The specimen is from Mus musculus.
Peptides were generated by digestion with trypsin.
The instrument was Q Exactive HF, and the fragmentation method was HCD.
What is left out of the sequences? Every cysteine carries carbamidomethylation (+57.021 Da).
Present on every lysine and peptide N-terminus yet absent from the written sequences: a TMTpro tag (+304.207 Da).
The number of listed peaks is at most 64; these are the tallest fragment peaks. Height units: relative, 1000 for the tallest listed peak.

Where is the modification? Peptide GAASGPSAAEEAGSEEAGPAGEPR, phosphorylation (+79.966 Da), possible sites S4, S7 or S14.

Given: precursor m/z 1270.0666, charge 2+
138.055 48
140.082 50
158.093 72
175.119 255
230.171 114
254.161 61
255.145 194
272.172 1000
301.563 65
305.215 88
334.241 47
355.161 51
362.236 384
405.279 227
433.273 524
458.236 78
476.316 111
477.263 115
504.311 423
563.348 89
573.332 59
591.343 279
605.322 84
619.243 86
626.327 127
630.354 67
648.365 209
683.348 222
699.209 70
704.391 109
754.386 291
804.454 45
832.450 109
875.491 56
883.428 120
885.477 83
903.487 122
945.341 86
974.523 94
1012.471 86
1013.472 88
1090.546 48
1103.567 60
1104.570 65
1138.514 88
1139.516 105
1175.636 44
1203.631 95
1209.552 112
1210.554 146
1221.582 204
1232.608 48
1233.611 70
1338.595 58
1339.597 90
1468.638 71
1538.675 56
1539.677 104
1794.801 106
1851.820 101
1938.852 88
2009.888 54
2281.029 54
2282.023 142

The peptide is GAASGPSAAEEAGS(ph)EEAGPAGEPR; the site is S14. Checked against b7 at 832.450, b8 at 903.487 and b9 at 974.523: S14 fits, no fit for S7. Take b4 at 591.343, b5 at 648.365 and b8 at 903.487: this evidence fits S14 and not S4.

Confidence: very high
Fragment matches: y1 175.119, y2 272.172, y4 458.236, y6 626.327, y7 683.348, y8 754.386, y9 883.428, y10 1012.471, b1 362.236, b2 433.273, b3 504.311, b4 591.343, b5 648.365, b7 832.450, b8 903.487, b9 974.523, b10 1103.567, b11 1232.608, y1-NH3 158.093, y2-H2O 254.161, y2-NH3 255.145, y12-H3PO4 1138.514, y13-H3PO4 1209.552, y14-H3PO4 1338.595, y16-H3PO4 1538.675, b4-H2O 573.332, b5-H2O 630.354, b8-H2O 885.477, a1 334.241, a2 405.279, a3 476.316, a4 563.348, a7 804.454, a8 875.491, int(EAGP) 355.161, intact tag 305.215, y10 isotope 1013.472, b10 isotope 1104.570, y12-H3PO4 isotope 1139.516, y13-H3PO4 isotope 1210.554, b11 isotope 1233.611, y14-H3PO4 isotope 1339.597, y16-H3PO4 isotope 1539.677